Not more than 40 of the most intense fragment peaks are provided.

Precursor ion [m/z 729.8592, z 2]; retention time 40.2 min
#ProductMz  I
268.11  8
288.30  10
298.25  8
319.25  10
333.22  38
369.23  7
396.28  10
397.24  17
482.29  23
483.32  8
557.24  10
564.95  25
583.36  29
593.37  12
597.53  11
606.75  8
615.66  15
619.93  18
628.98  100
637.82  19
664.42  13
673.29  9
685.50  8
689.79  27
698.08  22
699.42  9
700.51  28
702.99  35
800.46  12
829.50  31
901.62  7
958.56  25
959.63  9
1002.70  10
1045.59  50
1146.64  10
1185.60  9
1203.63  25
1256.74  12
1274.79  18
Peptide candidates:
#1 LAAGTTDEAFYTAK - 0.99
Chemical formula: C65H99N15O23
Calculated mass: 1457.7038 Da
Mass error: +0.0 ppm
Matched intensity: 53%
Bond coverage: 8 of 13
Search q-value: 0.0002
Precursor neutral mass: 1457.704 Da
Stretches of unproven order: L1-A2, T6-D7, A9-F10, T12-K14
Ions assigned:
y3: 319.25
y4: 482.29
y6: 700.51
y7: 829.50
y9: 1045.59
y10: 1146.64
y11: 1203.63
y12: 1274.79
y12(2+): 637.82
y10-H2O(2+): 564.95
y11-H2O: 1185.60
y11-H2O(2+): 593.37
y12-H2O: 1256.74
y12-H2O(2+): 628.98
y13-H2O(2+): 664.42
b5-H2O: 396.28
y4+i: 483.32

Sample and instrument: Digested with trypsin. The fragment scans are low resolution (about ±0.5 m/z).